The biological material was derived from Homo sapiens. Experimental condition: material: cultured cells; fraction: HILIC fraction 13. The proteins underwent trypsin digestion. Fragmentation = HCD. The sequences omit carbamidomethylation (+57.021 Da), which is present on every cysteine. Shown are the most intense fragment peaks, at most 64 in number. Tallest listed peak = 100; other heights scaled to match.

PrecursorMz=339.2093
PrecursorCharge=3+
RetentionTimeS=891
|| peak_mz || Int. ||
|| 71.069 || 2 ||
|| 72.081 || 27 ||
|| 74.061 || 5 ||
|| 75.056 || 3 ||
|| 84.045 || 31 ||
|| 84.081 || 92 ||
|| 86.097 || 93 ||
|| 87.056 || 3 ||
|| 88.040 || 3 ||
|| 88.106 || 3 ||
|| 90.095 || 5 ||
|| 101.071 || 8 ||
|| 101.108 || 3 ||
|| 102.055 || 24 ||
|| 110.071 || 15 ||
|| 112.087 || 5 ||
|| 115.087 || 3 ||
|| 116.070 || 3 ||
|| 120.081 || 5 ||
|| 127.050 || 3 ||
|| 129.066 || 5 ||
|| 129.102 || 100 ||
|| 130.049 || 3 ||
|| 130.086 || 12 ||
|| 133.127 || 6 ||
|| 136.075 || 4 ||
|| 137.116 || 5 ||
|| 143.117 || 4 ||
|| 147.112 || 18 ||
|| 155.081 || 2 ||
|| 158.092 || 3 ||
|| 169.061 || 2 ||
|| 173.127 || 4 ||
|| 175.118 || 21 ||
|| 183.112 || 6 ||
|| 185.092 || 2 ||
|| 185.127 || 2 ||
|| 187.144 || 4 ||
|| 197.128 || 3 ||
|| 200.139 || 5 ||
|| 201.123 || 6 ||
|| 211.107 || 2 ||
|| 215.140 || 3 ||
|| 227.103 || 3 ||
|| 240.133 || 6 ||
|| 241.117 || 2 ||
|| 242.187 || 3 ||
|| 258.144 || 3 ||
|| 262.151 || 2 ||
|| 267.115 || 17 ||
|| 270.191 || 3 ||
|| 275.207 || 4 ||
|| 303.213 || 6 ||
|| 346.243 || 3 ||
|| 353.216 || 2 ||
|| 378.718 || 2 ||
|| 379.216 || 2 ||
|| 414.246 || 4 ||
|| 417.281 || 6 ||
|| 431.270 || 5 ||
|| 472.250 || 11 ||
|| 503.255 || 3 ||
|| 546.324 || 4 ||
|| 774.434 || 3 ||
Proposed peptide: LKEVEAAKK
Confidence in the match: 0.99
PTMs: none; Chemical formula: C45H82N12O14; Monoisotopic mass: 1014.6073 Da; Precursor mass error: -1.3 ppm; Matched intensity: 66%; From protein: Protein kinase C and casein kinase substrate in neurons protein 2 (PACSIN2, Q9UNF0); Residues: 149-157; Protein's organism: Homo sapiens; Neutral mass: 1014.606 Da
Matched peaks:
72.081,immonium V
74.061,y1++
84.045,immonium E-H2O
84.081,immonium K-NH3
86.097,immonium L/I
101.108,immonium K
102.055,immonium E
129.102,y1-H2O
130.086,y1-NH3
147.112,y1
242.187,b2
275.207,y2
346.243,y3
353.216,b3-H2O
378.718,y7-H2O++
417.281,y4
546.324,y5
774.434,y7